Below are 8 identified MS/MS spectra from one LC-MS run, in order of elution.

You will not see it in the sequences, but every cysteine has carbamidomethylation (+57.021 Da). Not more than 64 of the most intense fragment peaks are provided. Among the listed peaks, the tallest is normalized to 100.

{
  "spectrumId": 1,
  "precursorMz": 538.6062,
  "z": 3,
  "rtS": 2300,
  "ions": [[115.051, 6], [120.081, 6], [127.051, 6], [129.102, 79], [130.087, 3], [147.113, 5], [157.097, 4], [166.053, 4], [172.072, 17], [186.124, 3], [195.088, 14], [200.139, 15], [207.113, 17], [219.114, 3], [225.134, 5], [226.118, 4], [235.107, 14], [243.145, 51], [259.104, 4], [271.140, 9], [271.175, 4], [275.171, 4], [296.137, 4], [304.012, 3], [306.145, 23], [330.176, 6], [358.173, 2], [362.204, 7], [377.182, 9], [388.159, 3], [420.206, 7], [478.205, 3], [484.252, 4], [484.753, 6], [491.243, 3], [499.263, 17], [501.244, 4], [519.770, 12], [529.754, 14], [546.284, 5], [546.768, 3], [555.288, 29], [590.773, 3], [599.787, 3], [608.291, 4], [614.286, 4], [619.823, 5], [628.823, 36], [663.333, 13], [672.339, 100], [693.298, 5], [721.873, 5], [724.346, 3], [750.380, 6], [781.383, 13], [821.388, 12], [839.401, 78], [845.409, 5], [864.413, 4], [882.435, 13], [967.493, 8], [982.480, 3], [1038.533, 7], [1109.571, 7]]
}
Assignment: GGGVSFAAKPQDHSQK, 0.99
Peak assignments: y12++ 672.339; y1-H2O 129.102; y7 839.401; a4 243.145; y11++ 628.823; y10++ 555.288; int(SFA) 306.145; int(SF-CO) 207.113; y4 499.263; b3 172.072; int(AK) 200.139; int(SF) 235.107; y12-H2O++ 663.333; y7-H2O 821.388; y9++ 519.770; int(SFAA) 377.182; b4 271.140; y8 967.493; y10 1109.571; y3 362.204; y9 1038.533; y7++ 420.206; b2 115.051; y14++ 750.380; immonium F 120.081; a5 330.176; y13++ 721.873; y11-H2O++ 619.823; y10-H2O++ 546.284; y1 147.113; int(PQDHSQ) 693.298; int(PQ) 226.118; int(GV) 157.097; int(AAK) 271.175; y2 275.171; y8++ 484.252; y5 614.286; y1-NH3 130.087; int(FA) 219.114; int(PQDH) 478.205; b5 358.173

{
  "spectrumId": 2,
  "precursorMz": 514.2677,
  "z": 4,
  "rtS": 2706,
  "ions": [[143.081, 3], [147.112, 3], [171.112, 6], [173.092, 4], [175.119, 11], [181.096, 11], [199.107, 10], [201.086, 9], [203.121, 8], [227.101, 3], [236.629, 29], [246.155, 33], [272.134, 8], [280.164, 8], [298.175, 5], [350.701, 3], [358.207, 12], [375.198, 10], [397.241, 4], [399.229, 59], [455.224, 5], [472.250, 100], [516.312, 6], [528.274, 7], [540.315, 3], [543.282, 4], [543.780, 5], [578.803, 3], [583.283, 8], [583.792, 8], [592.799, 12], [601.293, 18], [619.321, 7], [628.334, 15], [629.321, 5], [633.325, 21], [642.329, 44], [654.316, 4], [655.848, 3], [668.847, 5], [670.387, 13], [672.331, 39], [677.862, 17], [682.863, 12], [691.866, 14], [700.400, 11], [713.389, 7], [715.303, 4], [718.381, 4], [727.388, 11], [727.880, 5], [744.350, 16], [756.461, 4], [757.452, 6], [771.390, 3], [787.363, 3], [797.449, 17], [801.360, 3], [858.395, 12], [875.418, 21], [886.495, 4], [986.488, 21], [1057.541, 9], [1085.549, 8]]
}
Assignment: IREETDGGKPTVVAEPEAR, 0.99
Peak assignments: y4 472.250; b3 399.229; b12++ 642.329; y6 672.331; y2 246.155; y4++ 236.629; b9 986.488; b12-H2O++ 633.325; y5 601.293; b6 744.350; b13++ 691.866; b11++ 592.799; b8 858.395; b13-H2O++ 682.863; y1 175.119; int(PT-H2O) 181.096; b14++ 727.388; int(PT) 199.107; y3 375.198; int(AE) 201.086; b11-H2O++ 583.792; y5-H2O 583.283; int(PTV-H2O) 280.164; b4 528.274; int(VA) 171.112; int(PTV) 298.175; b5 629.321; y4-NH3 455.224; int(PTVV) 397.241; y6-H2O 654.316; int(AE-CO) 173.092; b14-H2O++ 718.381; int(EP) 227.101; y7 771.390; y13++ 655.848

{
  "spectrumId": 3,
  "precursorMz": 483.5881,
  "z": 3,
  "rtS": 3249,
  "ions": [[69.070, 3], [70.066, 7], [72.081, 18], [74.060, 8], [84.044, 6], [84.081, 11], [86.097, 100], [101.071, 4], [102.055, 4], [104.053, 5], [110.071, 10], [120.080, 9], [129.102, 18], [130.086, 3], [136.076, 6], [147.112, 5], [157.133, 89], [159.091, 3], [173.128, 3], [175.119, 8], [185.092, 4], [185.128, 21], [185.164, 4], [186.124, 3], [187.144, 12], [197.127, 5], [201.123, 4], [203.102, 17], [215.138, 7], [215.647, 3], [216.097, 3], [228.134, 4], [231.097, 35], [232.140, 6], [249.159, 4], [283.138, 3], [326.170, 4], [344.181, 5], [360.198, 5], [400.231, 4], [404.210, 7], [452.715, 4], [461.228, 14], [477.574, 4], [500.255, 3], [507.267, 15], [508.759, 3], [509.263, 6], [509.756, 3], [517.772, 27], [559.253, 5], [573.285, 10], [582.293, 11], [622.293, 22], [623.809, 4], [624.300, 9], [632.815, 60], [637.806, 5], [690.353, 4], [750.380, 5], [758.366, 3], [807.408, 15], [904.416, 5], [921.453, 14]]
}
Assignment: AITELNGKDFQGR, 0.99
Peak assignments: immonium L/I 86.097; a2 157.133; y11++ 632.815; int(TE) 231.097; y9++ 517.772; y5 622.293; b2 185.128; int(TE-CO) 203.102; y7 807.408; y4 507.267; y8++ 461.228; y8 921.453; int(IT-CO) 187.144; y10++ 582.293; immonium K-NH3 84.081; y10-H2O++ 573.285; immonium F 120.080; y11-NH3++ 624.300; y1 175.119; immonium T 74.060; y7++ 404.210; int(IT) 215.138; y9-NH3++ 509.263; immonium E-H2O 84.044; y2 232.140; int(IT-H2O) 197.127; int(ITE) 344.181; y3 360.198; y6 750.380; y8-NH3 904.416; y8-NH3++ 452.715; y11-H2O++ 623.809; int(LN) 228.134; immonium E 102.055; immonium Q 101.071; int(ITE-H2O) 326.170; int(GK) 186.124

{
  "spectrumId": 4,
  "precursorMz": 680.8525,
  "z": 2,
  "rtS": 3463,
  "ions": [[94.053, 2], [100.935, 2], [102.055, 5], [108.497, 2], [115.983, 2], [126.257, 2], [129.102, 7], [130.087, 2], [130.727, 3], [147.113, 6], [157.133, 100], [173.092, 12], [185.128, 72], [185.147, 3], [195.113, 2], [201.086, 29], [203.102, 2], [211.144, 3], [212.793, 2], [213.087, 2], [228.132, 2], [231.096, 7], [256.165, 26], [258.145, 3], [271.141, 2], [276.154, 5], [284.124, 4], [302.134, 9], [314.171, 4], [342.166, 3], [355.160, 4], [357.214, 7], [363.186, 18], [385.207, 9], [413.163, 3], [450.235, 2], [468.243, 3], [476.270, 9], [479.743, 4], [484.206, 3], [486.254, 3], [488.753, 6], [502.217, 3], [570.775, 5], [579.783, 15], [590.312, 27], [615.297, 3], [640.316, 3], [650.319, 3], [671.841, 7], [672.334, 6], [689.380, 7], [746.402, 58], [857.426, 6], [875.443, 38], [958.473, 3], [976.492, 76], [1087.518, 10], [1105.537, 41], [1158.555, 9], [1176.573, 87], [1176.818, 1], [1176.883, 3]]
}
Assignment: AIAETEGVNLSEK, 0.99
Peak assignments: a2 157.133; y11 1176.573; y9 976.492; b2 185.128; y7 746.402; y10 1105.537; y8 875.443; int(AE) 201.086; y5 590.312; b3 256.165; y3 363.186; y11-H2O++ 579.783; int(AE-CO) 173.092; y10-H2O 1087.518; y11-H2O 1158.555; int(AET) 302.134; b4 385.207; y4 476.270; y6 689.380; y1-H2O 129.102; precursor-H2O++ 671.841; int(ET) 231.096; a4 357.214; y1 147.113; y8-H2O 857.426; y9++ 488.753; precursor-NH3++ 672.334; y2 276.154; immonium E 102.055; int(AET-H2O) 284.124; int(IAE) 314.171; y9-H2O++ 479.743; b6 615.297; y2-H2O 258.145; y9-H2O 958.473; b5-H2O 468.243; b5 486.254; y1-NH3 130.087; int(GVN) 271.141; int(NL) 228.132; int(ET-H2O) 213.087; int(ET-CO) 203.102

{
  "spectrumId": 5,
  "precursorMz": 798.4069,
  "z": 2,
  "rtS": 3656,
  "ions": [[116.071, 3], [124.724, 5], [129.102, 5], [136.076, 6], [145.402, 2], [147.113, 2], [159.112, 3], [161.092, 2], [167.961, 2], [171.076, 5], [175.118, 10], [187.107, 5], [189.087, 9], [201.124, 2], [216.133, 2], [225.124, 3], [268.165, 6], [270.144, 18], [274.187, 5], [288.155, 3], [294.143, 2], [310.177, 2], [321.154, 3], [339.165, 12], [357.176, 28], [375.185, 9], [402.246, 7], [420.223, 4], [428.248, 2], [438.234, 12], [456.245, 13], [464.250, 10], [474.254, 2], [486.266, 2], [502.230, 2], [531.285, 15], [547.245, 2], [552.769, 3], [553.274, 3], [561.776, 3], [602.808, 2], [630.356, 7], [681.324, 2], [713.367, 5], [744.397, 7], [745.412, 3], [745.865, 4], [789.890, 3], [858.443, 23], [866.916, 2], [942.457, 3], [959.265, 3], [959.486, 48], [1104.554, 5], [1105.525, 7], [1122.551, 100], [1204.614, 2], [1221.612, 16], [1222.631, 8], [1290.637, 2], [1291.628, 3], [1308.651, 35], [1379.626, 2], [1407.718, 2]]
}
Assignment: STVSVYTNNVEQVR, 0.99
Peak assignments: y9 1122.551; y8 959.486; y11 1308.651; b4-H2O 357.176; y7 858.443; b3-H2O 270.144; y10 1221.612; y4 531.285; b5-H2O 456.245; y1 175.118; b4 375.185; b2 189.087; y3 402.246; y6 744.397; y9-NH3 1105.525; y5 630.356; immonium Y 136.076; b2-H2O 171.076; int(VS) 187.107; y2 274.187; y9-H2O++ isotope 553.274; int(VS-CO) 159.112; precursor-NH3++ 789.890; y9++ 561.776; y8-NH3 942.457; b3 288.155; y11-NH3 1291.628; y9-H2O++ 552.769; y12 1407.718; a2 161.092; b5 474.254; y11-H2O 1290.637; int(TV) 201.124

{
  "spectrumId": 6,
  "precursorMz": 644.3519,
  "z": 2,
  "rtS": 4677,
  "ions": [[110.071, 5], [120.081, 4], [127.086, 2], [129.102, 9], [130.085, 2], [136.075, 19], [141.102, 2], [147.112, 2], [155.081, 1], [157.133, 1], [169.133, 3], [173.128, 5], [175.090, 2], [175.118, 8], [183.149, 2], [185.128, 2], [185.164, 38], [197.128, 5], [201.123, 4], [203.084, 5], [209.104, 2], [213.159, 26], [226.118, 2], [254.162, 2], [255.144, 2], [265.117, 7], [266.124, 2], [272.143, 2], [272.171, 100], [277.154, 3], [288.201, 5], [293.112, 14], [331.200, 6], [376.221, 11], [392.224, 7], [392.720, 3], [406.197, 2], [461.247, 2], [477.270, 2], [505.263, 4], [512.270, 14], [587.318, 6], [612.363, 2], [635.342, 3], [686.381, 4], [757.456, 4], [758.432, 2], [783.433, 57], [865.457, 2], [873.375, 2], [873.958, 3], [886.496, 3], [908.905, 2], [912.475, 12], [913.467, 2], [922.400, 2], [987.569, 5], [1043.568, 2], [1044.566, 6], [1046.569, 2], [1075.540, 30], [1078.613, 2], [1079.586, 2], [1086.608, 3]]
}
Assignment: VIYEPVSIDPR, 0.99
Peak assignments: y2 272.171; y7 783.433; a2 185.164; y9 1075.540; b2 213.159; immonium Y 136.075; int(PVSID) 512.270; int(YE) 293.112; y8 912.475; b3 376.221; y1 175.118; int(YE-CO) 265.117; y7++ 392.224; y5 587.318; int(PV) 197.128; int(SI-CO) 173.128; int(SI) 201.123; b4 505.263; y6 686.381; precursor-H2O++ 635.342; int(PV-CO) 169.133; int(IY) 277.154; y2-NH3 255.144; a4 477.270; int(IYE) 406.197; y2-H2O 254.162

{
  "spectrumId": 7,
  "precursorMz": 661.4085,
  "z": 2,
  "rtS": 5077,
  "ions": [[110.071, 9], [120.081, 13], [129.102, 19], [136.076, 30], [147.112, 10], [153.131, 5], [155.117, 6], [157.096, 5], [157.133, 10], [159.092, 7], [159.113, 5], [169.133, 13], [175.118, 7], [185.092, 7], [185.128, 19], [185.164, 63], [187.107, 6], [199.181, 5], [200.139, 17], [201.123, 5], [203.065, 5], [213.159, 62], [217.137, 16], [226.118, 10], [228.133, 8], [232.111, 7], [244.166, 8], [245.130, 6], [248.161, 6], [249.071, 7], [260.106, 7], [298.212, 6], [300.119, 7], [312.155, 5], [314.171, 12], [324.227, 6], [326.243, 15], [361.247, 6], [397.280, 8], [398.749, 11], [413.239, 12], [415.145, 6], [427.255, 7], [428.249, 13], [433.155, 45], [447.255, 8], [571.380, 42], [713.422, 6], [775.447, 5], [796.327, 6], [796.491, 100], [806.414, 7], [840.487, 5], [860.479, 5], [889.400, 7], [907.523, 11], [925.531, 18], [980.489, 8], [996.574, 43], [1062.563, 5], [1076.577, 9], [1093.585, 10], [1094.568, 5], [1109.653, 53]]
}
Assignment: VILAEPQPLLTK, 0.99
Peak assignments: y7 796.491; a2 185.164; b2 213.159; y10 1109.653; y9 996.574; y5 571.380; y1-H2O 129.102; int(LA) 185.128; y8 925.531; b3 326.243; int(LAE) 314.171; y7++ 398.749; y8-H2O 907.523; int(LA-CO) 157.133; int(PQ) 226.118; y1 147.112; b4 397.280; int(ILAE) 427.255; int(ILA) 298.212; y3 361.247; int(PLL) 324.227; y2 248.161

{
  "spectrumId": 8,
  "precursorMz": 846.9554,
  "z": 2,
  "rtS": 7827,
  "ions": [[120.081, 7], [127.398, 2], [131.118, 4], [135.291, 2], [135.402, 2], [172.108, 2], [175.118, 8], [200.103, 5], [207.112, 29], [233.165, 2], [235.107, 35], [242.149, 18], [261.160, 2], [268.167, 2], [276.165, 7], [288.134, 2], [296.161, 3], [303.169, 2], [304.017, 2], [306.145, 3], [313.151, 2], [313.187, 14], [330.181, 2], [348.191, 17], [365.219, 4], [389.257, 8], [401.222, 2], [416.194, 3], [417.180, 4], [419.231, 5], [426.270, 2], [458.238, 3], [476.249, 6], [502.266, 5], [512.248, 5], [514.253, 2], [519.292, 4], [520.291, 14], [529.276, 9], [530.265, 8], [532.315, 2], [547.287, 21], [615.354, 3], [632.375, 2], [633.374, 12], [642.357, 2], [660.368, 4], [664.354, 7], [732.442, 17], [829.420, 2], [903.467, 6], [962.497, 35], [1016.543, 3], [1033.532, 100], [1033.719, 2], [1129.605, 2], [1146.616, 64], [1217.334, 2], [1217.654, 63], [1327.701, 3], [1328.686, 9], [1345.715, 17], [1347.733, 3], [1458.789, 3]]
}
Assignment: SFLQAIADDVLMLTR, 0.99
Peak assignments: y9 1033.532; y10 1146.616; y11 1217.654; b2 235.107; y8 962.497; a2 207.112; b5 547.287; int(LQ) 242.149; y6 732.442; y12 1345.715; b3 348.191; y4 520.291; int(LQA) 313.187; y5 633.374; b5-H2O 529.276; y12-NH3 1328.686; y1 175.118; b5-NH3 530.265; immonium F 120.081; y2 276.165; y12-H2O++ 664.354; b4 476.249; int(QA) 200.103; a5 519.292; b6 660.368; b4-H2O 458.238; y13 1458.789; y12-H2O 1327.701; int(FL-CO) 233.165; b3-H2O 330.181; int(FL) 261.160; int(QA-CO) 172.108; a6 632.375; b6-H2O 642.357; int(LQAI) 426.270

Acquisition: Experimental condition: organism: Loripes orbiculatus with symbionts (Candidatus Thiodiazotropha taylori, Shewanella sp.); material: gill tissue; setting: intertidal seagrass sediment. The proteins were cleaved with trypsin. Data were collected with HCD fragmentation on Q Exactive HF.